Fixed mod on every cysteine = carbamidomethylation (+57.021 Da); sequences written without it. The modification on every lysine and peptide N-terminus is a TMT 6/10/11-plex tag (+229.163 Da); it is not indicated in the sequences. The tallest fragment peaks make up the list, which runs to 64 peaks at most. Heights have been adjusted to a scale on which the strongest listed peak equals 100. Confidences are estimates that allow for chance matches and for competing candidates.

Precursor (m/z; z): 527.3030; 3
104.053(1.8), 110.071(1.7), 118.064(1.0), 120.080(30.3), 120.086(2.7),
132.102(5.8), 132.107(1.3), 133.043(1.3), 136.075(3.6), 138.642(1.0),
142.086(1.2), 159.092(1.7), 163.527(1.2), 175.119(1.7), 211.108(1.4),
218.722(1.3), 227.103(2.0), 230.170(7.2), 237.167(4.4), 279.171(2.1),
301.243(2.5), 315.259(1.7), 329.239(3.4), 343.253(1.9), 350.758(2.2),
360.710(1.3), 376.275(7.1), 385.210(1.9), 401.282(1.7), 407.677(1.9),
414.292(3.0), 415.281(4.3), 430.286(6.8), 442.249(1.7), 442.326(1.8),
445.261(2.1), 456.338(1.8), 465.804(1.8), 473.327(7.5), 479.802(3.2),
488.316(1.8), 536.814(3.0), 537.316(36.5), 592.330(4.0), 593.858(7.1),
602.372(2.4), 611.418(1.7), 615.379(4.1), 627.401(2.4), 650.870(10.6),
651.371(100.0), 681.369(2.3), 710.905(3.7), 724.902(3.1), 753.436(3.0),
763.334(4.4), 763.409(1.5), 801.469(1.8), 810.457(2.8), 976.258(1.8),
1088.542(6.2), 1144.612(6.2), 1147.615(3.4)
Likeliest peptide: LKEEDLDFL (almost certain, 99%)
Modifications: only the fixed ones
Calculated monoisotopic mass: 1578.8911 Da
Precursor error: -2.5 ppm
Backbone bonds with an ion: 8 of 8
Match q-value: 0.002
Precursor neutral mass: 1578.887 Da
Peak annotations: b7^2 (651.371) | b5^2 (537.316) | imm. F (120.080) | intact tag (230.170) | b6^2 (593.858) | y1 (132.102) | b3^2 (415.281) | b4^2 (479.802) | b8^2 (724.902) | b2^2 (350.758) | y2 (279.171) | b1 (343.253) | a1 (315.259)

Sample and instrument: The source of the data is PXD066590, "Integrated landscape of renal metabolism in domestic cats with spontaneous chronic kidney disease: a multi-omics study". The sample originates from Felis catus. Conditions of this sample: material: kidney medulla. For digestion, trypsin was used. Mass spectrometer used: Orbitrap Fusion Lumos.